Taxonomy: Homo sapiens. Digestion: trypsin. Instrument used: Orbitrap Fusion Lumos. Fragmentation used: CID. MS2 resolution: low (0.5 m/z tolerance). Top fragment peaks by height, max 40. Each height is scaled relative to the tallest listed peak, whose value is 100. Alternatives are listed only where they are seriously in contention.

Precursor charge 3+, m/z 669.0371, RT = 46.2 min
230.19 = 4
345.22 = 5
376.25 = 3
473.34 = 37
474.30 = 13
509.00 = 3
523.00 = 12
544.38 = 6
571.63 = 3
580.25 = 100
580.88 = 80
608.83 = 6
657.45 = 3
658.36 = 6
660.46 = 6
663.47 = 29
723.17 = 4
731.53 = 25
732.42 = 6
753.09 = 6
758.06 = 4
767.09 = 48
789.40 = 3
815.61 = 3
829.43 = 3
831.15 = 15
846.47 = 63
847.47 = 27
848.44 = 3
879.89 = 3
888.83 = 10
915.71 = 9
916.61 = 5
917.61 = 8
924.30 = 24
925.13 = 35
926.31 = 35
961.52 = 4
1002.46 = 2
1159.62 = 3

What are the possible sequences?
[TMT6plex]-DENK[TMT6plex]VDGMNAPK[TMT6plex] (99%)

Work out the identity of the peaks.
376.25  y1 +K[TMT6plex]
473.34  y2 +P
544.38  y3 +A
658.36  y4 +N
789.40  y5 +M
846.47  y6 +G
961.52  y7 +D
831.15  y11++
345.22  b1 +[TMT6plex]-D
523.00  b5++
1159.62  b6 +D
580.25  b6++
608.83  b7++ +G
731.53  b9++ +MN
767.09  b10++ +A
815.61  b11++ +P
829.43  y6-NH3
917.61  a4
663.47  p-H2O+++
847.47  y6 isotope